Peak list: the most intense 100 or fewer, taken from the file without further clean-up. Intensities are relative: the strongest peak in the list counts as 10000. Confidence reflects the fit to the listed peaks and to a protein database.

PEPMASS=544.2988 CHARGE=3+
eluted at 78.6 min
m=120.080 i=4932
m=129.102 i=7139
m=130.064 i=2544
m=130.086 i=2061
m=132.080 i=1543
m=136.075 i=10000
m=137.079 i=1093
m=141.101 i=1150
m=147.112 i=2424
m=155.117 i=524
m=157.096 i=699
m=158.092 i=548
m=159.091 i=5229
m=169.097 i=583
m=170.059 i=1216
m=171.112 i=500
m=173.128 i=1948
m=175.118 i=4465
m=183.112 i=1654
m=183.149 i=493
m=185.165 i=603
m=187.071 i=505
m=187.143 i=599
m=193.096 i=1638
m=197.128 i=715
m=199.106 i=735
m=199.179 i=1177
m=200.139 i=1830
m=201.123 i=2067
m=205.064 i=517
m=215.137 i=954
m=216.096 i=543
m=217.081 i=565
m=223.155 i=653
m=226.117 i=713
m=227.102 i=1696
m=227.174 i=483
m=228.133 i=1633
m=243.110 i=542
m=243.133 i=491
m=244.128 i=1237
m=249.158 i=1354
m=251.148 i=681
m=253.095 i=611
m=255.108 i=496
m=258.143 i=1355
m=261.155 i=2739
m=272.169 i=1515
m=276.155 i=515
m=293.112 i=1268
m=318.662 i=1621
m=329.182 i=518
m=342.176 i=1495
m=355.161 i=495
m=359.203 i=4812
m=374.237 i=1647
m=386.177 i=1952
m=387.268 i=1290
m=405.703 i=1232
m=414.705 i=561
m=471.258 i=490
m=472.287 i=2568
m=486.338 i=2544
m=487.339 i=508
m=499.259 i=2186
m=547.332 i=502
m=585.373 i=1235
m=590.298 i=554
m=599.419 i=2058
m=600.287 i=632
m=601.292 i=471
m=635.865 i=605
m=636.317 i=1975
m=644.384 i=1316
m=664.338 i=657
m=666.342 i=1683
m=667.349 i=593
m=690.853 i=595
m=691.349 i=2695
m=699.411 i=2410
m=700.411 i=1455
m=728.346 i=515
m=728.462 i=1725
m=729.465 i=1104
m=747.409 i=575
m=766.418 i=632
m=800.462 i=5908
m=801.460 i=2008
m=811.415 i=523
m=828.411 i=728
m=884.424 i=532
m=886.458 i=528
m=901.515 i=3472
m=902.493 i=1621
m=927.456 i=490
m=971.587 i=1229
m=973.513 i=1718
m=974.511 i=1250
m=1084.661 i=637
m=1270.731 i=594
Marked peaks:
175.118  y1
387.268  y3
486.338  y4
599.419  y5
728.462  y6
971.587  y8
1084.661  y9
1270.731  y11
635.865  y11^2
766.418  y13^2
158.092  y1-17
487.339  y4 iso1
729.465  y6 iso1
Match: VNM(ox)GELDKEIVVLR, probability 90%
Modifications: oxidation on M3 | Formula: C70H123N19O23S | Monoisotopic mass: 1629.8760 Da | Error: -0.9 ppm | Bonds covered: 9 of 13 | Observed mass: 1629.875 Da | Order taken from the database: N2-M3, G4-E5, D7-K8, V12-L13

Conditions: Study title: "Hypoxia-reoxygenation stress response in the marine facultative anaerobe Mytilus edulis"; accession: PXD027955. The biological material was derived from Mytilus edulis. The digestion used trypsin. Analysis was carried out on Q Exactive.